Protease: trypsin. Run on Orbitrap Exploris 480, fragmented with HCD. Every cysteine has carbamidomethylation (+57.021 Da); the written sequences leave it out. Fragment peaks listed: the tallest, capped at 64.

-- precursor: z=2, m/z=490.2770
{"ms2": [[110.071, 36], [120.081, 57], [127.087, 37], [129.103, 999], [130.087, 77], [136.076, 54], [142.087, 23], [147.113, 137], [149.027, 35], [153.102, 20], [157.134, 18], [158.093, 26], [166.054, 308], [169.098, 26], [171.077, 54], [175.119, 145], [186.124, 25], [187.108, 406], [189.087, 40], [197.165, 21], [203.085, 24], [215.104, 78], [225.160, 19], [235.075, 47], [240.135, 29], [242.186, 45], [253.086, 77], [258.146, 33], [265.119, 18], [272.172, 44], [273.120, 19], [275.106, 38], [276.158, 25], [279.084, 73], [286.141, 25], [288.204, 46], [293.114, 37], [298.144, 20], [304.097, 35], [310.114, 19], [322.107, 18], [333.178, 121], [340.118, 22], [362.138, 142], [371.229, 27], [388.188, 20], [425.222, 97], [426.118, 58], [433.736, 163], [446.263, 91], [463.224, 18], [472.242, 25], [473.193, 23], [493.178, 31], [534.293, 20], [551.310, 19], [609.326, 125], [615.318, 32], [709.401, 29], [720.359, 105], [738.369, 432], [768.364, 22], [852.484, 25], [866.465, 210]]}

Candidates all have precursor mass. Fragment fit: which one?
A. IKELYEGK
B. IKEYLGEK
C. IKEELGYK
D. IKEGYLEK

Option B: IKEYLGEK. Series b and y, matched ions: 8 for A, 11 for B, 7 for C and 8 for D.

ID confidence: 0.99
Assignments: 129.103 [y1-H2O]; 130.087 [y1-NH3]; 136.076 [immonium Y]; 147.113 [y1]; 225.160 [b2-NH3]; 242.186 [b2]; 258.146 [y2-H2O]; 276.158 [y2]; 333.178 [y3]; 371.229 [b3]; 425.222 [y7-NH3++]; 433.736 [y7++]; 446.263 [y4]; 463.224 [internal-EYLG]; 534.293 [b4]; 609.326 [y5]; 720.359 [y6-H2O]; 738.369 [y6]; 866.465 [y7]